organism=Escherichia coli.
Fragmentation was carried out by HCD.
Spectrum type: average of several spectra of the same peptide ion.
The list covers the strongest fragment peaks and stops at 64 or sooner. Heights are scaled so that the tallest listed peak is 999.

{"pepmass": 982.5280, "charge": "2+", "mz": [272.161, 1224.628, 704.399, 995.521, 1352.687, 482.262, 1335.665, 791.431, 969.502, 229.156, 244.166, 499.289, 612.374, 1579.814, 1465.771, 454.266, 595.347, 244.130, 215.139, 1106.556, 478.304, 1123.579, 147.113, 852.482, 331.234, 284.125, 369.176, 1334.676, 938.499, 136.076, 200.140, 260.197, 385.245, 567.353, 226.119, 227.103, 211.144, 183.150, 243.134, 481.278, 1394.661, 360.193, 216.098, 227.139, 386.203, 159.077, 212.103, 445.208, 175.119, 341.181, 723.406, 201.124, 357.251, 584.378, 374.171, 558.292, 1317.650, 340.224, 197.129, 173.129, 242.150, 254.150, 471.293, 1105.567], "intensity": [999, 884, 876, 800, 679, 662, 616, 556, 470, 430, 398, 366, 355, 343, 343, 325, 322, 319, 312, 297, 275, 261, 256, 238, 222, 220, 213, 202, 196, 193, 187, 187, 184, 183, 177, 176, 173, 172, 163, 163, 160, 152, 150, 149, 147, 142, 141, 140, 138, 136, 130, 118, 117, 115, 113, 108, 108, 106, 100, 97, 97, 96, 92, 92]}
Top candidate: TGLLNIQTQGFSPEFALK, probability 99%
Modifications: none | Elemental formula: C90H142N22O27 | Intensity explained: 68%
Peak labels:
y1+ 147.113
y2+ 260.197
y3+ 331.234
y4+ 478.304
y6+ 704.399
y7+ 791.431
y8+ 938.499
y9+ 995.521
y10+ 1123.579
y11+ 1224.628
y12+ 1352.687
y13+ 1465.771
y14+ 1579.814
b2+ 159.077
b3+ 272.161
b4+ 385.245
b5+ 499.289
b6+ 612.374
y10-H2O+ 1105.567
y10-NH3+ 1106.556
y12-H2O+ 1334.676
y12-NH3+ 1335.665
b3-H2O+ 254.150
b5-H2O+ 481.278
b5-NH3+ 482.262
b6-NH3+ 595.347
b7-NH3+ 723.406
a3+ 244.166
a4+ 357.251
a5+ 471.293
a6+ 584.378
internal-PE 227.103
internal-IQ 242.150
internal-PEF 374.171
internal-PEFA 445.208
internal-PEFAL 558.292